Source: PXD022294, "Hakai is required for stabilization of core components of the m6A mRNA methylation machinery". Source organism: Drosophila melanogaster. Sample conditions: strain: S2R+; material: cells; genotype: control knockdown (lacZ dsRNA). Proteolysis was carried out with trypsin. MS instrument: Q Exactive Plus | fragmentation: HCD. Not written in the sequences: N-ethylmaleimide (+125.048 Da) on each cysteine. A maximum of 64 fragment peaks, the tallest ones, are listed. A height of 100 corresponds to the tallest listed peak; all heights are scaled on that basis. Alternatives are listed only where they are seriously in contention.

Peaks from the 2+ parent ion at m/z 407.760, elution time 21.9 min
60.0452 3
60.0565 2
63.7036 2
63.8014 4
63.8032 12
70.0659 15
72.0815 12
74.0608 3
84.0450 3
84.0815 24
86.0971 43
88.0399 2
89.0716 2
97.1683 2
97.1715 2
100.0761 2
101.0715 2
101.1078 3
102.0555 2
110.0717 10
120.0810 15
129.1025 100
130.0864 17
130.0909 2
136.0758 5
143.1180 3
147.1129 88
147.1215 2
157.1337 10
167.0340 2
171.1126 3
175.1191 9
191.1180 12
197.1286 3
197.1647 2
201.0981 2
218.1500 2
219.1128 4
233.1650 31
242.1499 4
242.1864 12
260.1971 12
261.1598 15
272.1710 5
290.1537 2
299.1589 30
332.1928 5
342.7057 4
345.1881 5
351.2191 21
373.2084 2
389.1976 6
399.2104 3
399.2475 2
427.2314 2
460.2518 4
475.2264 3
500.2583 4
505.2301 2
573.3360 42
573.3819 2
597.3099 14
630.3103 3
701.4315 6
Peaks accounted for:
mz,ion
147.11,y1 +K
218.15,y2 +A
332.19,y3 +N
460.25,y4 +Q
573.34,y5 +L
701.43,y6 +K
351.22,y6^2+
242.19,b2 +LK
129.10,y1-H2O
130.09,y1-NH3
342.71,y6-NH3^2+
233.17,b4-H2O^2+
399.25,precursor-NH3^2+
242.15,internal-LQ
427.23,internal-LQNA
84.05,Imm-Q-NH3
84.08,Imm-K-NH3
86.10,Imm-L/I
101.07,Imm-Q
101.11,Imm-K
ID: LKLQNAK (0.99)
PTMs: none
Elemental formula: C36H67N11O10
Monoisotopic mass: 813.5072 Da
Intensity explained: 62%
Bond coverage: 6 of 6
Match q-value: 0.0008